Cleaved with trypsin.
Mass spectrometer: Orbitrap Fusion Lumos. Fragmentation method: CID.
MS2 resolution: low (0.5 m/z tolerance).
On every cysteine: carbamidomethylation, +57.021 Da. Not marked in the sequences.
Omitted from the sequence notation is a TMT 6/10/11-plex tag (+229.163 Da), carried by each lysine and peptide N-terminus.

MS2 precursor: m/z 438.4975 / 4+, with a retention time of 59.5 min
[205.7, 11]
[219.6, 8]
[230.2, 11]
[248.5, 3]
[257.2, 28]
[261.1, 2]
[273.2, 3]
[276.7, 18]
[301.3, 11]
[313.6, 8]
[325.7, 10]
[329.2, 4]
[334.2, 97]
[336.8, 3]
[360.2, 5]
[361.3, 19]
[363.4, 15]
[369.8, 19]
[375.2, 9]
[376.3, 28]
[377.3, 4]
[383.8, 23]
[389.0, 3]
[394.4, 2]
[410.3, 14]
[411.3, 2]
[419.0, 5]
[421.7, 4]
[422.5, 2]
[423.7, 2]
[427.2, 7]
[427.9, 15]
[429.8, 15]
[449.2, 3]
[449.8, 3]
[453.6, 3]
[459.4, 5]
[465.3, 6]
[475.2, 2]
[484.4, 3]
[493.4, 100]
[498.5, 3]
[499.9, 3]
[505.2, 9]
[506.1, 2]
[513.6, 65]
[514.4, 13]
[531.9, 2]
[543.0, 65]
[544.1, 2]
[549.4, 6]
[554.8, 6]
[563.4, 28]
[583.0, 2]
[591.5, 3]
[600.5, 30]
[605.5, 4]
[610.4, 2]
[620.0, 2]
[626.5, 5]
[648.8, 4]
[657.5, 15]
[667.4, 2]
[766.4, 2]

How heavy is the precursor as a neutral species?
The expression (m/z − 1.00728) × 4 evaluates to 1749.961 Da.

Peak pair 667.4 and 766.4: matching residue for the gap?
The gap comes to 99.0. The residue that fits is valine (V), residue mass 99.1.

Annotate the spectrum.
[(376.3, "y1 +K"), (257.2, "y2++ +H"), (626.5, "y3 +L"), (363.4, "y4++ +V"), (427.9, "y5++ +E"), (493.4, "y6++ +M"), (543.0, "y7++ +V"), (600.5, "y8++ +D"), (657.5, "y9++ +N"), (301.3, "b1 +A"), (219.6, "b2++ +H"), (276.7, "b3++ +N"), (667.4, "b4 +D"), (334.2, "b4++"), (766.4, "b5 +V"), (383.8, "b5++"), (563.4, "b8++ +MEV"), (620.0, "b9++ +L"), (273.2, "a1"), (410.3, "a2"), (513.6, "b7++ or y2"), (377.3, "y1 M+1")]

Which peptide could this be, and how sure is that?
AHNDVMEVLHK [0.99]

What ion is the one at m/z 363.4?
The ion at m/z 363.4 is y4++, corresponding to the last 4 residues (VLHK), charge 2+.

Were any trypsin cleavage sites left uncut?
It has none.